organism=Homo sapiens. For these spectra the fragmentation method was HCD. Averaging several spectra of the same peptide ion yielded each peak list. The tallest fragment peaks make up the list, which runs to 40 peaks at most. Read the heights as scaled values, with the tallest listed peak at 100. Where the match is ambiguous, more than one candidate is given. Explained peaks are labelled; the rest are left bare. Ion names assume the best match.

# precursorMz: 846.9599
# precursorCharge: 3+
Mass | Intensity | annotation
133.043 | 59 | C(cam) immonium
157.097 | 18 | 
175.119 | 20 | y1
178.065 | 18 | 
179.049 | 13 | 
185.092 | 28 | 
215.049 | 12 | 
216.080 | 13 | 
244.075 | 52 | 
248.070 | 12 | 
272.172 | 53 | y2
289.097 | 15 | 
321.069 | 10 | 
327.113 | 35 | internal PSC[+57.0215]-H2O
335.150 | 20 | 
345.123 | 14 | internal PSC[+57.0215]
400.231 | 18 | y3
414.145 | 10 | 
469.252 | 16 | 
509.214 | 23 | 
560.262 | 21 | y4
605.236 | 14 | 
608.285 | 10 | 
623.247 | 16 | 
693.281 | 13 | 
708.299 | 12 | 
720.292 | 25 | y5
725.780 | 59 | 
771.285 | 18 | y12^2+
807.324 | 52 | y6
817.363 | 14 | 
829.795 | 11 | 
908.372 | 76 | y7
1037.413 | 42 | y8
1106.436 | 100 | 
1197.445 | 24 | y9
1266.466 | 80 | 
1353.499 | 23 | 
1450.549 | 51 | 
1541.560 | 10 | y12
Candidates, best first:
1. GTC[+57.0215]GSSC[+57.0215]C[+57.0215]QPSC[+57.0215]C[+57.0215]ETSC[+57.0215]C[+57.0215]QPR (99%)
Modifications: carbamidomethylation on C3, carbamidomethylation on C7, carbamidomethylation on C8, carbamidomethylation on C12, carbamidomethylation on C13, carbamidomethylation on C17 and carbamidomethylation on C18
Chemical formula: C90H147N33O39S7
Theoretical neutral mass: 2537.8579 Da
Bond coverage: 10 of 20
Order taken from the database: G1-Q9, P10-C12